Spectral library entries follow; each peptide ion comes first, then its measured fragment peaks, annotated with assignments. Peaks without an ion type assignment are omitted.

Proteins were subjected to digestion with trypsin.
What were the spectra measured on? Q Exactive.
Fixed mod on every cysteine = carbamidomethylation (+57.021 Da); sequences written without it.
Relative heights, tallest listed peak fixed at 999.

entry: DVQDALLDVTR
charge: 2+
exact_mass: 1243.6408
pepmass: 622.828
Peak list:
86.0974  234 = imm(L/I)
88.0402  39 = a1
101.0718  362 = imm(Q)
175.1200  123 = y1
187.1088  999 = a2
215.1038  295 = b2
228.1353  31 = internal-VQ
244.0940  240 = internal-QD
259.1411  40 = y2-NH3
276.1679  119 = y2
300.1574  30 = internal-DAL
315.1316  108 = internal-QDA
343.1635  108 = b3
375.2370  257 = y3
458.1904  108 = b4
490.2647  420 = y4
506.7778  422 = y9-H2O++
529.2292  95 = b5
603.3494  604 = y5
642.3152  36 = b6
716.4341  480 = y6
787.4714  434 = y7
902.4989  678 = y8
1012.5488  40 = y9-H2O
1013.5327  168 = y9-NH3
1030.5586  312 = y9
END
Probability: 0.99

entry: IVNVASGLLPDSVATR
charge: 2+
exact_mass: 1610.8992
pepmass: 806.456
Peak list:
175.1200  106 = y1
185.1653  333 = a2
186.1246  144 = internal-VN-CO
213.1598  170 = b2
214.1202  170 = internal-VN
327.2033  718 = b3
745.3893  972 = y7
858.4748  507 = y8
1028.5859  584 = y10
1115.6189  999 = y11
1186.6510  959 = y12
END
Probability: 0.99

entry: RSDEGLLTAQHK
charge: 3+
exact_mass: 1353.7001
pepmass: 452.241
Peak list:
102.0554  99 = imm(E)
110.0719  288 = imm(H)
129.1028  163 = y1-H2O
147.1132  111 = y1
266.1616  155 = y2-H2O
284.1734  271 = y2
292.6622  157 = y5++
349.2056  103 = y6++
359.1683  174 = b3
483.2691  268 = y4
488.2106  139 = b4
545.2336  999 = b5
584.3176  692 = y5
630.3231  419 = a6
658.3182  994 = b6
697.4037  274 = y6
771.4048  140 = b7
END
Probability: 0.99

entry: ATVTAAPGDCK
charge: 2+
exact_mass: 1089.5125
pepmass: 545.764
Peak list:
129.1031  34 = y1-H2O
145.0978  177 = a2
155.0821  101 = b2-H2O
173.0929  300 = b2
173.1292  123 = internal-TV-CO
183.1138  50 = internal-TV-H2O
201.1244  169 = internal-TV
244.1301  61 = internal-TAA
254.1509  323 = b3-H2O
270.1094  49 = internal-PGD
272.1617  66 = b3
288.6265  32 = y5++
307.1446  282 = y2
343.2001  38 = internal-VTAA
355.1996  84 = b4-H2O
373.2090  68 = b4
422.1728  34 = y3
426.2368  79 = b5-H2O
430.1407  60 = internal-PGDC
450.7185  39 = y9-H2O++
479.1941  51 = y4
497.2719  42 = b6-H2O
558.2382  75 = y5-H2O
576.2473  999 = y5
629.2736  53 = y6-H2O
647.2845  370 = y6
718.3223  277 = y7
819.3707  409 = y8
918.4384  101 = y9
END
Probability: 0.99

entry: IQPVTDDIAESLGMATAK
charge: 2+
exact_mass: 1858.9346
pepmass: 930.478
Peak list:
129.1028  83 = y1-H2O
147.1133  39 = y1
169.1346  480 = internal-PV-CO
197.1299  285 = internal-PV
201.1249  38 = y2-NH3
218.1523  69 = y2
225.1249  241 = b2-NH3
242.1514  626 = b2
298.1777  139 = internal-PVT
319.2004  93 = y3
332.1124  40 = internal-TDD
339.2059  46 = b3
390.2391  86 = y4
413.2050  181 = internal-PVTD
528.2341  263 = internal-PVTDD
578.3011  205 = y6
641.3205  117 = internal-PVTDDI
691.3909  124 = y7
778.4193  267 = y8
800.8993  193 = y16-H2O++
809.9091  813 = y16++
864.9347  119 = y17-H2O++
907.4617  277 = y9
978.4990  615 = y10
1091.5862  235 = y11
1206.6113  184 = y12
1321.6409  243 = y13
1322.6628  76 = b13-NH3
1422.6895  721 = y14
1521.7498  43 = y15
1618.8097  999 = y16
END
Probability: 0.99

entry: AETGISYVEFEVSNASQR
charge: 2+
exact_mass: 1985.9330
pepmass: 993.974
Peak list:
201.0870  144 = b2
303.1782  109 = y2
341.1470  122 = b4-H2O
662.3260  403 = y6
761.3979  225 = y7
890.4419  467 = y8
1037.5219  319 = y9
1166.5455  999 = y10
1265.6261  697 = y11
1428.6863  218 = y12
1515.7155  857 = y13
END
Probability: 0.99